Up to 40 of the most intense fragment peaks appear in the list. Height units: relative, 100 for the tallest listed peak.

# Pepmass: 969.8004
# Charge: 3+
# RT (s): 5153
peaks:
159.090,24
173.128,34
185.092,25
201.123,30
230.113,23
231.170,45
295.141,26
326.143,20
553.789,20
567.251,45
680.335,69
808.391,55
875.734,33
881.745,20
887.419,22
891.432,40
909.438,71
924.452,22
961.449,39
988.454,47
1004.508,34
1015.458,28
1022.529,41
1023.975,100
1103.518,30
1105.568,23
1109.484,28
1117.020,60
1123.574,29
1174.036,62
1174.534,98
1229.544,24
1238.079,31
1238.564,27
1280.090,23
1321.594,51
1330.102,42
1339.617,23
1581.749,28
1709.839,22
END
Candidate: DSVQHLQTLTQSGADQHEAWNQTTVI
Probability: 0.99
Modified residues: none; Molecular formula: C123H191N37O45; Error: -0.0 ppm; Share of listed intensity explained: 73%; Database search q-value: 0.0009; From protein: Peroxisomal acyl-coenzyme A oxidase 2 (ACOX2, Q99424); Protein positions: 513-538; Taxon: Homo sapiens; Termini: one end was not made by the enzyme; Residues whose order the peaks leave open: D1-H5, Q11-D15, Q16-E18, V25-I26
Interpreted peaks:
- imm. W, 159.09
- internal TV-CO, 173.13
- internal TV, 201.12
- internal QT, 230.11
- y2, 231.17
- b5, 567.25
- b6, 680.34
- b7, 808.39
- b8-H2O, 891.43
- b8, 909.44
- b18++, 988.45
- b9-H2O, 1004.51
- b19-NH3++, 1015.46
- b9, 1022.53
- b19++, 1023.98
- b10-H2O, 1105.57
- b20++, 1117.02
- b10, 1123.57
- b21++, 1174.04
- b21++ isotope, 1174.53
- b22-NH3++, 1229.54
- b22++, 1238.08
- b23-NH3++, 1280.09
- b24-H2O++, 1330.10
- b15, 1581.75

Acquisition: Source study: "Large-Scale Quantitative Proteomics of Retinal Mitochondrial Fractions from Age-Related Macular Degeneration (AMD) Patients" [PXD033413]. Species: Homo sapiens. The sample: material: retinal pigment epithelium, organelle-enriched fraction; clinical group: early AMD (Minnesota Grading System stage 2). For digestion, trypsin was used. Run on Orbitrap Fusion Lumos.